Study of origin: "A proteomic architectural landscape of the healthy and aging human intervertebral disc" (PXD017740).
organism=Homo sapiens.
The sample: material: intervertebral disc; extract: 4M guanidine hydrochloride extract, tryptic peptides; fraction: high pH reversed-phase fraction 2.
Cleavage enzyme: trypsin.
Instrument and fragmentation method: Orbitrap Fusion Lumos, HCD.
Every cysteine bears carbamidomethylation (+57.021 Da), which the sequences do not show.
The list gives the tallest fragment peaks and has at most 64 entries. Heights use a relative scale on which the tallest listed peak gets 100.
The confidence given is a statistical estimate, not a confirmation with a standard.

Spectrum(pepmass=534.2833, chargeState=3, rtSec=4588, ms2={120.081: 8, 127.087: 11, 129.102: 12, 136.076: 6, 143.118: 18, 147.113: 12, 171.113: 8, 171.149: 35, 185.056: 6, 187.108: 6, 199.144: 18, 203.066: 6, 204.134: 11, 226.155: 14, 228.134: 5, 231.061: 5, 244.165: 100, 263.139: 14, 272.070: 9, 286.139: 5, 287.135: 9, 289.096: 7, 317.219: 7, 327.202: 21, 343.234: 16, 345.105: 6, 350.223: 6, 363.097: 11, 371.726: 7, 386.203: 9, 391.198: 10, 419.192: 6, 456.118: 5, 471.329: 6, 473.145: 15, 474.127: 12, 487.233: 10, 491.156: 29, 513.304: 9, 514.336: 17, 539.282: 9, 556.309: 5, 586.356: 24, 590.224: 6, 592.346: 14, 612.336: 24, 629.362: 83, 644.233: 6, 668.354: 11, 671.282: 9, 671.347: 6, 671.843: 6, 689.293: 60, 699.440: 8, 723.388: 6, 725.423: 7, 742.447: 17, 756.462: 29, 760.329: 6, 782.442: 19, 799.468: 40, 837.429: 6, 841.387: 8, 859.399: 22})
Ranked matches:
1. VVQCSDLGLDK[+43.0058]VPK (0.90)
PTMs: carbamylation on K11
Elemental formula: C68H117N19O23S
Calculated monoisotopic mass: 1599.8290 Da
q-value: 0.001
Source protein: Decorin (DCN, P07585)
Residues: 64-77
Species: Homo sapiens
Measured neutral mass: 1599.828 Da
Order not fixed by the main ion series: S5-D6
Marked peaks:
129.10  y1-H2O
143.12  int LG-CO
147.11  y1
171.11  int LG
171.15  a2
185.06  int SD-H2O
199.14  b2
203.07  int SD
226.16  y2-H2O
228.13  int VQ
244.17  y2
286.14  int DLG
287.14  int DK[+43.0058]
289.10  int QC
327.20  b3
343.23  y3
363.10  int CSD
371.73  y6++
386.20  int DK[+43.0058]V
487.23  b4
491.16  int QCSD
514.34  y4
612.34  y5-NH3
629.36  y5
671.28  b6-H2O
689.29  b6
725.42  y6-NH3
742.45  y6
782.44  y7-NH3
799.47  y7
841.39  b8-H2O
859.40  b8